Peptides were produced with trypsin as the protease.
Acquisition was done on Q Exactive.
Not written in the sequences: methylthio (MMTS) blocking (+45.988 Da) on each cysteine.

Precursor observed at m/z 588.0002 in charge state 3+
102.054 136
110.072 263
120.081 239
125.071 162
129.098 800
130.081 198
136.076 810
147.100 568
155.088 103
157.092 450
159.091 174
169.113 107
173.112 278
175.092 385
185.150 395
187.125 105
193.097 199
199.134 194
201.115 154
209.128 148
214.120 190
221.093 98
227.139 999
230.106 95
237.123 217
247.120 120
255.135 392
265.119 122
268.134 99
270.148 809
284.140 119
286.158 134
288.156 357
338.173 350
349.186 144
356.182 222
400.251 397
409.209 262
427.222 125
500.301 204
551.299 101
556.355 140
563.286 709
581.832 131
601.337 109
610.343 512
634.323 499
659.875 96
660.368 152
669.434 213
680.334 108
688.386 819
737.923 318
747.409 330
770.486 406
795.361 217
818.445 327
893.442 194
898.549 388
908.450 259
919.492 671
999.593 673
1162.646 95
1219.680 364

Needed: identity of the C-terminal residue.
Lysine, written K.

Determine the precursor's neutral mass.
By the relation M = (m/z − 1.00728) × 3, M is 1760.979 Da.

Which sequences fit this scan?
1) SSLVGVGYTQTLRPGVK, probability 99%

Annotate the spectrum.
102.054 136 ?
110.072 263 ?
120.081 239 ?
125.071 162 ?
129.098 800 ?
130.081 198 ?
136.076 810 imm Y
147.100 568 ?
155.088 103 ?
157.092 450 ?
159.091 174 ?
169.113 107 ?
173.112 278 ?
175.092 385 ?
185.150 395 ?
187.125 105 ?
193.097 199 ?
199.134 194 ?
201.115 154 ?
209.128 148 ?
214.120 190 internal-GVG
221.093 98 ?
227.139 999 ?
230.106 95 ?
237.123 217 ?
247.120 120 ?
255.135 392 ?
265.119 122 ?
268.134 99 ?
270.148 809 b3-H2O
284.140 119 ?
286.158 134 ?
288.156 357 b3
338.173 350 ?
349.186 144 ?
356.182 222 ?
400.251 397 y4
409.209 262 ?
427.222 125 ?
500.301 204 y9++
551.299 101 ?
556.355 140 y5
563.286 709 ?
581.832 131 y10++
601.337 109 y11-H2O++
610.343 512 y11++
634.323 499 ?
659.875 96 y12++
660.368 152 ?
669.434 213 y6
680.334 108 ?
688.386 819 y13++
737.923 318 y14++
747.409 330 ?
770.486 406 y7
795.361 217 ?
818.445 327 ?
893.442 194 ?
898.549 388 y8
908.450 259 ?
919.492 671 ?
999.593 673 y9
1162.646 95 y10
1219.680 364 y11

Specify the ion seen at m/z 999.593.
mz=999.593; ion=y9; description=the last 9 residues (TQTLRPGVK), charge 1+

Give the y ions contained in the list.
y4, y5, y6, y7, y8, y9, y10, y11, y12, y13 and y14.